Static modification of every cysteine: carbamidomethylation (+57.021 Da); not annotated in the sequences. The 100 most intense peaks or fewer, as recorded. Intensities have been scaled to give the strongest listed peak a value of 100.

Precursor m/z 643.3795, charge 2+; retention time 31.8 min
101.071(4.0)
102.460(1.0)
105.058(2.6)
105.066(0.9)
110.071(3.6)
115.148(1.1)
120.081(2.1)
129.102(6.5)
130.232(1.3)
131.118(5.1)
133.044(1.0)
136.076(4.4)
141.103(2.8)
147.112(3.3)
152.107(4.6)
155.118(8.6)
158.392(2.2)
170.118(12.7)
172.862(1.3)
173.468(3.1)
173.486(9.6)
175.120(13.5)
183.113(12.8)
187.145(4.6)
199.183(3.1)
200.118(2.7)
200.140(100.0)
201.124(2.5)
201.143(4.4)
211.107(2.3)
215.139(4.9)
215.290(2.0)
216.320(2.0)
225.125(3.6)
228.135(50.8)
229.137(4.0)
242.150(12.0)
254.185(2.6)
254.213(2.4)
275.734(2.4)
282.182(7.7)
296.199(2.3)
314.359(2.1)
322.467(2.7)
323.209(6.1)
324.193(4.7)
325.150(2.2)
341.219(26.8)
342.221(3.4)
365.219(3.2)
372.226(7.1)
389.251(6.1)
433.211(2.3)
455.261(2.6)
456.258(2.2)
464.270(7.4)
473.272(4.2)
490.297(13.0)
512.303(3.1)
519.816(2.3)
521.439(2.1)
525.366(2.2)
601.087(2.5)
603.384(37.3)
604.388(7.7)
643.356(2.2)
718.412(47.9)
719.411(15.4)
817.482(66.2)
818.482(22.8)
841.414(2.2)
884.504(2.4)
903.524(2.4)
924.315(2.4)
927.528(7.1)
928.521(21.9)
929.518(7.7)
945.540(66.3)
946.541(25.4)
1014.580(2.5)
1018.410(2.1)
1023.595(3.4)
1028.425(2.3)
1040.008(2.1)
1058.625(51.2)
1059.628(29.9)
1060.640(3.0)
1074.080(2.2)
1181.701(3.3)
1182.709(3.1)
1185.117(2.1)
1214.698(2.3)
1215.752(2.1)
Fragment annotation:
- y1, 175.120
- y2, 389.251
- y3, 490.297
- y4, 603.384
- y5, 718.412
- y6, 817.482
- y7, 945.540
- y7(2+), 473.272
- y8, 1058.625
- b2, 228.135
- b3, 341.219
- y2-NH3, 372.226
- y7-H2O, 927.528
- y7-NH3, 928.521
- y7-H2O(2+), 464.270
- b2-NH3, 211.107
- b3-H2O, 323.209
- b3-NH3, 324.193
- a2, 200.140
- internal LT-CO, 187.145
- internal LT, 215.139
- internal LQ, 242.150
- imm Q, 101.071
- a2 13C, 201.143
- b2 13C, 229.137
- b3 13C, 342.221
- y4 13C, 604.388
- y5 13C, 719.411
- y6 13C, 818.482
- y7-NH3 13C, 929.518
- y7 13C, 946.541
- y8 13C, 1059.628
- y8 13C2, 1060.640
Matches:
1) NLLQVDLTK[+86.0368]R (probable)
Mods: hydroxyisobutyrylation on K9
Chemical formula: C56H100N16O18
Theoretical neutral mass: 1284.7402 Da
Bonds covered: 8 of 9
Precursor neutral mass: 1284.744 Da
Stretches of unproven order: N1-L2

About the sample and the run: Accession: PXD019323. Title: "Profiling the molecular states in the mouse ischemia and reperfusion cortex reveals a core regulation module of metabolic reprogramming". Organism(s): Mus musculus. Proteolysis: trypsin. The spectra come from Q Exactive Plus, and fragmentation was by HCD.